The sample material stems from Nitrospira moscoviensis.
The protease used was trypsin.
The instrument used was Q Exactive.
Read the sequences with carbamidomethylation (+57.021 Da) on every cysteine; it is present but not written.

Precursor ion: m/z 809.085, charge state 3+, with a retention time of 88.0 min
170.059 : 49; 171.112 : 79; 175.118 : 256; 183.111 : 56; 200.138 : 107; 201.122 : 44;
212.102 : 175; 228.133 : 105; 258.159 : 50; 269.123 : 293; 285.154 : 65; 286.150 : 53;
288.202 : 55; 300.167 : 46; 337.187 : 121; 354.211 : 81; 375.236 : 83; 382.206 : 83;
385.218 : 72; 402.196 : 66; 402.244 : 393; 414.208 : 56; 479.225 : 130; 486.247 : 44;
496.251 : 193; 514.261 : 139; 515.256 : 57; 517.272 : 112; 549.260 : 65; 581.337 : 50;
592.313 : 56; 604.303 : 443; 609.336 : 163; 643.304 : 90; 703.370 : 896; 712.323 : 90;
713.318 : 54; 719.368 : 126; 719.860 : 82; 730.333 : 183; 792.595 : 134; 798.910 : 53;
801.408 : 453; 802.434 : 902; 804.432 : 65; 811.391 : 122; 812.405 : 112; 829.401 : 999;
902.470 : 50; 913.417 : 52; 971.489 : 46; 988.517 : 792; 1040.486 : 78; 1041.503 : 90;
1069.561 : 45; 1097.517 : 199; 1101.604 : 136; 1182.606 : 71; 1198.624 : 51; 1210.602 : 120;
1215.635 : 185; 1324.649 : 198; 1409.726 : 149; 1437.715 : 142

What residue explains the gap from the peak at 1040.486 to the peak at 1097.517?
Gap 57.031: glycine (G), residue mass 57.021.

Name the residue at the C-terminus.
Arginine, R.

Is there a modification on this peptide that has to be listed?
No, nothing to report.

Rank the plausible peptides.
IREDESVPNGLNLWVVSDNLR
Match confidence: 0.99

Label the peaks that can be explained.
829.40 b7, 802.43 y7, 703.37 y6, 988.52 y8, 801.41 a7, 604.30 y5, 402.24 y3, 269.12 int PNG, 175.12 y1, 1097.52 b10, 1324.65 b12, 496.25 b4-18, 1215.64 y10, 730.33 b6, 212.10 int PN, 609.34 int PNGLNL, 1409.73 a13, 1437.72 b13, 514.26 b4, 1101.60 y9, 719.37 b13(2+), 811.39 b7-18, 1210.60 b11, 517.27 y4, 812.41 b14(2+), 200.14 int LN-28, 228.13 int LN, 643.30 b5, 712.32 b6-18, 382.21 b3-17, 171.11 int GL, 1040.49 b9, 385.22 y3-17, 1182.61 a11, 285.15 int NGL, 549.26 b10(2+), 288.20 y2, 286.15 int RE, 1198.62 y10-17, 902.47 b16-18(2+), 971.49 y8-17, 300.17 int LW, 486.25 y8-17(2+)